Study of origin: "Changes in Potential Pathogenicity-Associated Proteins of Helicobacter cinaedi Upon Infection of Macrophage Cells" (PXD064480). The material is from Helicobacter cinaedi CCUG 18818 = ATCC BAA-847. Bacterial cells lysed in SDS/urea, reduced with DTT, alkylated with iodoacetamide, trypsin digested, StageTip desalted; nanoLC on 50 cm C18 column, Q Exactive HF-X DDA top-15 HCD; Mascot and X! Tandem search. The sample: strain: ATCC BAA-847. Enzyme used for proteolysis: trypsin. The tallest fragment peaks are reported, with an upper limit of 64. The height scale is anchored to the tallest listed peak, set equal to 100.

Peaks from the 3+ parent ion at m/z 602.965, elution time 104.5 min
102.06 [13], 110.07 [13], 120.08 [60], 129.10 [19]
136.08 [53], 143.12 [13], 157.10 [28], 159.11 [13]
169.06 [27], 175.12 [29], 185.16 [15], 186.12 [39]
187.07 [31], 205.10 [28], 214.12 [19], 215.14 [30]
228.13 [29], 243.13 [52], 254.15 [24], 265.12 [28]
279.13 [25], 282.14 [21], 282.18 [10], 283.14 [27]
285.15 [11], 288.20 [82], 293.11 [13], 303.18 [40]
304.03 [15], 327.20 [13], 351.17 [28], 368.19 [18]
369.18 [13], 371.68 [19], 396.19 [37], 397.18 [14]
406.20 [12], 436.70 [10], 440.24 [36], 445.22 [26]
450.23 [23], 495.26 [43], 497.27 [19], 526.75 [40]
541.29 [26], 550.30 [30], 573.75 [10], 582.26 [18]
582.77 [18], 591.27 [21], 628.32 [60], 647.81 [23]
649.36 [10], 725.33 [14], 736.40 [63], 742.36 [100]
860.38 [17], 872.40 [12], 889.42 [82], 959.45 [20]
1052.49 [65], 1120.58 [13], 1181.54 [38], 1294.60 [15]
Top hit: EGLNVLEYFNSTHGAR - secure
Chemical formula: C79H119N23O26 | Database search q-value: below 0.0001 | Precursor neutral mass: 1805.873 Da
What each peak is: y7 = 742.36; y8 = 889.42; y9 = 1052.49; Imm-F = 120.08; y6 = 628.32; Imm-Y = 136.08; internal-LE = 243.13; b5-18 = 495.26; y3 = 303.18; y9(2+) = 526.75; internal-NV-28 = 186.12; y10 = 1181.54; b4-18 = 396.19; y4 = 440.24; b2 = 187.07; internal-LE-28 = 215.14; internal-LN = 228.13; y1 = 175.12; internal-EY-28 = 265.12; b2-18 = 169.06; y8(2+) = 445.22; y5 = 541.29; y11(2+) = 647.81; b3-18 = 282.14; y10(2+) = 591.27; y7(2+) = 371.68; internal-NV = 214.12; y10-18(2+) = 582.26; y10-17(2+) = 582.77; y11 = 1294.60; b4-17 = 397.18; y7-17 = 725.33; internal-EY = 293.11; a1 = 102.06; internal-LNV = 327.20; Imm-H = 110.07; y8-17 = 872.40; internal-LEY = 406.20; internal-GLN = 285.15; y8-17(2+) = 436.70
Likely co-fragmented peptide: TMETPKGDVISVFDLR (3+, m/z 603.31): y2 = 288.20; y4 = 550.30; y5 = 649.36; y6 = 736.40; b8 = 860.38; b9 = 959.45